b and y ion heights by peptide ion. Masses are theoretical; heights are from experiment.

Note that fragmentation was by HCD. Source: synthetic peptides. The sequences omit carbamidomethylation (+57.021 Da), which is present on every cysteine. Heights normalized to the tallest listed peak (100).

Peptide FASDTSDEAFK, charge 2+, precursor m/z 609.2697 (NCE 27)
147.113	4 y(1)
219.113	62 b(2)
294.181	5 y(2)
306.145	8 b(3)
365.218	5 y(3)
421.172	4 b(4)
494.261	5 y(4)
500.217	2 y(9) 2+
522.219	2 b(5)
535.735	1 y(10) 2+
609.288	13 y(5)
696.320	14 y(6)
797.368	21 y(7)
853.321	2 b(8)
912.395	17 y(8)
999.427	100 y(9)
1070.464	20 y(10)

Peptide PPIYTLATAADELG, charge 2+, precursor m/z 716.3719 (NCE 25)
189.123	38 y(2)
308.197	6 b(3)
471.260	4 b(4)
572.308	10 b(5)
685.392	16 b(6)
756.429	28 b(7)
857.477	21 b(8)
928.514	25 b(9)
999.551	35 b(10)
1114.578	39 b(11)
1243.620	100 b(12)

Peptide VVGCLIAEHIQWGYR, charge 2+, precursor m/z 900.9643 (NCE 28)
175.119	12 y(1)
199.144	12 b(2)
256.166	4 b(3)
338.182	2 y(2)
395.204	24 y(3)
416.196	16 b(4)
480.246	2 y(7) 2+
529.280	23 b(5)
580.286	6 y(9) 2+
581.283	28 y(4)
636.828	8 y(10) 2+
642.364	17 b(6)
693.370	6 y(11) 2+
709.342	41 y(5)
713.401	7 b(7)
773.385	14 y(12) 2+
801.896	70 y(13) 2+
822.426	30 y(6)
842.444	10 b(8)
851.430	19 y(14) 2+
959.485	56 y(7)
979.503	17 b(9)
1088.527	41 y(8)
1092.587	17 b(10)
1159.564	100 y(9)
1220.646	11 b(11)
1272.648	44 y(10)
1385.732	14 y(11)
1406.725	5 b(12)
1602.785	8 y(13)